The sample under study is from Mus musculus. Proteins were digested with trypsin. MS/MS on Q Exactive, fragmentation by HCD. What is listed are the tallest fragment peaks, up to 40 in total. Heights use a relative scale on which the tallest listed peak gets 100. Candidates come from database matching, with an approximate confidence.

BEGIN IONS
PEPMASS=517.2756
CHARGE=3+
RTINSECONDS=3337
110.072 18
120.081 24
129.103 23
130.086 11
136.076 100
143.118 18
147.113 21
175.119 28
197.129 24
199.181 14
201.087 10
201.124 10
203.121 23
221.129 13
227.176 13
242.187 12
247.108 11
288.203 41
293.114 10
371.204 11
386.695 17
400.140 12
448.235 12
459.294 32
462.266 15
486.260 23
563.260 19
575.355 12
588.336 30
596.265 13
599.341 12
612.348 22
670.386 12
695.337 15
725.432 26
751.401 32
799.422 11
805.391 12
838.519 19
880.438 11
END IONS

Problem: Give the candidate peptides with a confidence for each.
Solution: DKEIIAEYEAQIK, secure, 99%

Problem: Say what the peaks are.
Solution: {"147.113": "y1", "459.294": "y4", "588.336": "y5", "751.401": "y6", "880.438": "y7", "486.260": "b4", "599.341": "b5", "670.386": "b6", "799.422": "b7", "129.103": "y1-H2O", "130.086": "y1-NH3", "242.187": "y2-H2O", "136.076": "imm. Y"}

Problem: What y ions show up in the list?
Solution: y1, y4, y5, y6 and y7.

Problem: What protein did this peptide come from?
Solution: SLIT-ROBO Rho GTPase-activating protein 3 (Srgap3, Q812A2), residues 10 to 22.

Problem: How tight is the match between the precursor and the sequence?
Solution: m/z calculated: 517.2751. Resulting error: +0.9 ppm.

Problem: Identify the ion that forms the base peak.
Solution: The ion imm. Y gives the peak at m/z 136.076; it corresponds to the immonium ion of tyrosine.